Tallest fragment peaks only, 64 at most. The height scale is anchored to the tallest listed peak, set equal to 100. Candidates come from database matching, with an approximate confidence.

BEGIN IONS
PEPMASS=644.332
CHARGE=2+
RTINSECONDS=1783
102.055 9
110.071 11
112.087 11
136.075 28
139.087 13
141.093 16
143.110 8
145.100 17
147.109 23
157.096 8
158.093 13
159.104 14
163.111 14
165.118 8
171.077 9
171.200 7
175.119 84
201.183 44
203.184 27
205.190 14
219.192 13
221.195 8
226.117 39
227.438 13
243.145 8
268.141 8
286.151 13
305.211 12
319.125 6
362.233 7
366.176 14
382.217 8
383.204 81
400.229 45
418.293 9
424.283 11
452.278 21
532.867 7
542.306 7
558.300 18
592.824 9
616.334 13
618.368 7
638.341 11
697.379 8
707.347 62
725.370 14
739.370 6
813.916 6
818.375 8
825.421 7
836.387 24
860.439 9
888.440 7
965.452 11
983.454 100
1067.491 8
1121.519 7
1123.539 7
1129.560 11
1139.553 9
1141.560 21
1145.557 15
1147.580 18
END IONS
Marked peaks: [(175.119, "y1 +R"), (400.229, "y3 +PQ"), (707.347, "y6 +GSY"), (836.387, "y7 +E"), (452.278, "b1 +[iTRAQ8plex]-F"), (638.341, "b3 +EG"), (725.370, "b4 +S"), (888.440, "b5 +Y"), (158.093, "y1-17"), (286.151, "y2-17"), (382.217, "y3-18"), (383.204, "y3-17"), (818.375, "y7-18"), (424.283, "a1"), (697.379, "a4"), (860.439, "a5"), (102.055, "Imm-E"), (112.087, "Imm-R-17"), (136.075, "Imm-Y"), (305.211, "whole tag")]
Peptide matches:
1. [iTRAQ8plex]-FEGSYPQR | 98%
Modified residues: an iTRAQ 8-plex tag on the N-terminus; Intensity explained: 43%; Protein's organism: Capra hircus; Observed mass: 1286.649 Da; Stretches of unproven order: P6-Q7

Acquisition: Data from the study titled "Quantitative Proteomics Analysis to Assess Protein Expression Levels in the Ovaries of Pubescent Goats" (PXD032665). Sample from Capra hircus. Sample details: strain: Anhui white goat; material: ovary; itraq mix: prepubertal and pubertal ovaries. Proteolytic enzyme: trypsin. Spectra from Q Exactive HF.